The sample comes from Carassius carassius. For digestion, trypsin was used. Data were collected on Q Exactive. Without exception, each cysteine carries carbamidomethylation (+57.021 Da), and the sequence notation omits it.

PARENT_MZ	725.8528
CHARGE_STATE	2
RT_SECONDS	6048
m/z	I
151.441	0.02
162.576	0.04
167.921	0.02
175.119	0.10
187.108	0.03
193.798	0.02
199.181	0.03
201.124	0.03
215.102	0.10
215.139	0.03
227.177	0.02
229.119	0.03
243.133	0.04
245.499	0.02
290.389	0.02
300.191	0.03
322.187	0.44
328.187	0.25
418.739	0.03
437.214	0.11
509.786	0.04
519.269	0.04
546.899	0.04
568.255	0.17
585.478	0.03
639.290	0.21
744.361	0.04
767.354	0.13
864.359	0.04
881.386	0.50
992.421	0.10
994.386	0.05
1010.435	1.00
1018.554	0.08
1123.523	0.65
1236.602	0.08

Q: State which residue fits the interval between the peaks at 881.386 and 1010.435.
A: The difference is 129.049, which corresponds to glutamate (E), residue mass 129.043.

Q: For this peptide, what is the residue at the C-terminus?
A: Arginine, symbol R.

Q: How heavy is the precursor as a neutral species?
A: The expression (m/z − 1.00728) × 2 evaluates to 1449.691 Da.

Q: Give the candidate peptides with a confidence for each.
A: VDILENQAMDFR [firm, 99%]

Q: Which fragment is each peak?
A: [(175.119, "y1"), (322.187, "y2"), (437.214, "y3"), (568.255, "y4"), (639.290, "y5"), (767.354, "y6"), (881.386, "y7"), (1010.435, "y8"), (1123.523, "y9"), (1236.602, "y10"), (215.102, "b2"), (328.187, "b3"), (864.359, "y7-NH3"), (992.421, "y8-H2O"), (187.108, "a2"), (300.191, "a3"), (199.181, "internal IL-CO"), (201.124, "internal DI-CO"), (215.139, "internal LE-CO"), (227.177, "internal IL"), (229.119, "internal DI"), (243.133, "internal LE")]

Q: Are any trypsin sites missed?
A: None were missed.

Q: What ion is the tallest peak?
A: At m/z 1010.435: y8, corresponding to the last 8 residues (ENQAMDFR), charge 1+.

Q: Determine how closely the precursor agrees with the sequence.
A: Calc. m/z 725.8534, error -0.8 ppm.

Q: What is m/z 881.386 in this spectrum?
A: At m/z 881.386 the ion is y7, which denotes the last 7 residues (NQAMDFR), charge 1+.